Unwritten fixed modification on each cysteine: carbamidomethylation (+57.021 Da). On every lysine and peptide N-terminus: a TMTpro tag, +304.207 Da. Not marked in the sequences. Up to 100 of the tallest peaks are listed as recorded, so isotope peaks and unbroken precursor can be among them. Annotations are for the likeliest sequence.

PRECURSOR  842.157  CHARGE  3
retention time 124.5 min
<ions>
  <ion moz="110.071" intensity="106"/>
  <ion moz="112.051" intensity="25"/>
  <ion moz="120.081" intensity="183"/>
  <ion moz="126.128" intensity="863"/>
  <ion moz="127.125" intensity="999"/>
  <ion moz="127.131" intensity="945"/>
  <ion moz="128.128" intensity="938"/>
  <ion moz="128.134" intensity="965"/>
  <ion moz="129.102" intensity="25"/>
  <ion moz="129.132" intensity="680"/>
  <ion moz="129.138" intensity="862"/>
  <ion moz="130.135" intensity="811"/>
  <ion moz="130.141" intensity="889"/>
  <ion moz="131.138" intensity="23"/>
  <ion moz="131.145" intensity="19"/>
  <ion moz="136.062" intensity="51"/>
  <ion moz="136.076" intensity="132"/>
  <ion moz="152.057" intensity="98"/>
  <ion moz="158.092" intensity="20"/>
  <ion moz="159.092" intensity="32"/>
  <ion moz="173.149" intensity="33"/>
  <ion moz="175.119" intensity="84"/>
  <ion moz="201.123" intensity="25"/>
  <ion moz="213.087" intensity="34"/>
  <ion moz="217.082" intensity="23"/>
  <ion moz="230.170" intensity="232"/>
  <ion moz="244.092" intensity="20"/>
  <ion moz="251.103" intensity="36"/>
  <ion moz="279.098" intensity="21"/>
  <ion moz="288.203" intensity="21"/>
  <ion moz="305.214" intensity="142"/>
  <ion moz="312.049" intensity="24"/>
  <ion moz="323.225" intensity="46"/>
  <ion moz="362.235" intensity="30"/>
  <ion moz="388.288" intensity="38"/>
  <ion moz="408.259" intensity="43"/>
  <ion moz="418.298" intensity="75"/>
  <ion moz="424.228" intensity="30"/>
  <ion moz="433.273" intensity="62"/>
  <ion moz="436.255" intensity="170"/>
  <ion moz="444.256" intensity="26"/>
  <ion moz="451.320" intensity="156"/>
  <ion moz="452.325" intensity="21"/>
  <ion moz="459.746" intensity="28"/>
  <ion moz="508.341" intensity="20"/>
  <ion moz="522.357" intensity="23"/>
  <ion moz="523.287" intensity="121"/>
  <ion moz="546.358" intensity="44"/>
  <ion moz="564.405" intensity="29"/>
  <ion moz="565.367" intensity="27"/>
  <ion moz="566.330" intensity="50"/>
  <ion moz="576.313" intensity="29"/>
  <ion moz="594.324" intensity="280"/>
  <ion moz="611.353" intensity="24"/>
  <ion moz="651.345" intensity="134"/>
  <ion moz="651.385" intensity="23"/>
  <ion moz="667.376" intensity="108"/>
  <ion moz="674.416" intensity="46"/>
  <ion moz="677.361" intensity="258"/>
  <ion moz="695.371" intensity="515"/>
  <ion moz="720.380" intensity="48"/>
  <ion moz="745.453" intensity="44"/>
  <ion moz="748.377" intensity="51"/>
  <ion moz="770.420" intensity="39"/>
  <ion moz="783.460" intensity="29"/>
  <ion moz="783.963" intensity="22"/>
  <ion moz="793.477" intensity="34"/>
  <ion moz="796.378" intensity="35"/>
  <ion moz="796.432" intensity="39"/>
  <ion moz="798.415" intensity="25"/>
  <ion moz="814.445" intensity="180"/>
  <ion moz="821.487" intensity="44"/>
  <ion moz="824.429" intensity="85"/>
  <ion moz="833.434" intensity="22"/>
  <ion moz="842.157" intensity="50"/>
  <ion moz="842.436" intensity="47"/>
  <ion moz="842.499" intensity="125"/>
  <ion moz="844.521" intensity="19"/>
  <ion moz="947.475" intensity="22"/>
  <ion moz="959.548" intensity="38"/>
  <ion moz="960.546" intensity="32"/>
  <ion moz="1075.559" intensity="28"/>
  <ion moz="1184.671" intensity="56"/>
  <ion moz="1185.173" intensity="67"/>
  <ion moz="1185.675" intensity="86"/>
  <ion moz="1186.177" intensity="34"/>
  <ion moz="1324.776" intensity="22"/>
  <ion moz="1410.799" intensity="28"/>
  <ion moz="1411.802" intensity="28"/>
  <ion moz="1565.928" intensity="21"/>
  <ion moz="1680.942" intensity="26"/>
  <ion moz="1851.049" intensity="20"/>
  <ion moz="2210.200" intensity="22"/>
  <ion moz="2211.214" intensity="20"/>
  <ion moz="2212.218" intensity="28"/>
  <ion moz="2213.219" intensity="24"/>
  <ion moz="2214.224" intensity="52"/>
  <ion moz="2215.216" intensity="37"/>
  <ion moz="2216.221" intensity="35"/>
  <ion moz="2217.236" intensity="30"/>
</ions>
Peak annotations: [(451.320, "y1 +K"), (611.353, "y2 +C"), (821.487, "y4 +PL"), (1324.776, "y8"), (1565.928, "y10 +QL"), (783.460, "y10(2+)"), (1680.942, "y11 +D"), (1851.049, "y13 +AV"), (362.235, "b1 +G"), (433.273, "b2 +A"), (546.358, "b3 +L"), (674.416, "b4 +Q"), (745.453, "b5 +A"), (844.521, "b6 +V"), (959.548, "b7 +D"), (594.324, "y2-NH3"), (842.157, "p(3+)"), (120.081, "imm(F)"), (305.214, "cleaved tag"), (126.128, "reporter ion"), (127.125, "reporter ion"), (127.131, "reporter ion"), (128.128, "reporter ion"), (128.134, "reporter ion"), (129.132, "reporter ion"), (129.138, "reporter ion"), (130.135, "reporter ion"), (130.141, "reporter ion"), (131.138, "reporter ion"), (131.145, "reporter ion"), (452.325, "y1+i"), (783.963, "y10(2+)+i"), (960.546, "b7+i")]
Peptide matches:
1. GALQAVDQLSLFRPLCK | 99%
Calculated mass: 2523.4492 Da
Backbone bonds with an ion: 11 of 16
From protein: 2-hydroxyacyl-CoA lyase 2 (ILVBL, A1L0T0)
Residues: 158-174

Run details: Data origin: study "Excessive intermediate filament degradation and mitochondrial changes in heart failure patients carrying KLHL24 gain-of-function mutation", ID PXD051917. The sample was sourced from Homo sapiens. Protein cleavage by trypsin. Fragment spectra were generated by HCD and measured on Orbitrap Exploris 480.